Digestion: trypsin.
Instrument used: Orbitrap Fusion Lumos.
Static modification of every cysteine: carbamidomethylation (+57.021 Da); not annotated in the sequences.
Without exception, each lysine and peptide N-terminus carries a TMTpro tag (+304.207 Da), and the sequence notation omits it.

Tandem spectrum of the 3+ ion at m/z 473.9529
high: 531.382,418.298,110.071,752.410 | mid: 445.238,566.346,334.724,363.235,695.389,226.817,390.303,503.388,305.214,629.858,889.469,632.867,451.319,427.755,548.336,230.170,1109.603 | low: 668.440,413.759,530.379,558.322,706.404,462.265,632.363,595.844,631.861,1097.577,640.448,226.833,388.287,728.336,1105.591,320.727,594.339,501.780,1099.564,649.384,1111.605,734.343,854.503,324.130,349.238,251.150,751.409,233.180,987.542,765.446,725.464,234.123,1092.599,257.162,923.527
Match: LLHGES(+27.99)K, probability 0.90
Elemental formula: C51[13C]14H108N12[15N]4O18
Bonds covered: 6 of 6
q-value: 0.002
Measured neutral mass: 1418.837 Da
Assigned peaks: 110.071: imm(H); 251.150: int(LH); 305.214: intact tag; 324.130: int(HGE); 334.724: b3²⁺; 363.235: b4²⁺; 390.303: a1; 418.298: b1; 427.755: b5²⁺; 445.238: y5²⁺; 451.319: y1; 501.780: y6²⁺; 503.388: a2; 531.382: b2; 548.336: y2-H2O; 566.346: y2; 640.448: a3; 668.440: b3; 695.389: y3; 725.464: b4; 752.410: y4; 854.503: b5; 889.469: y5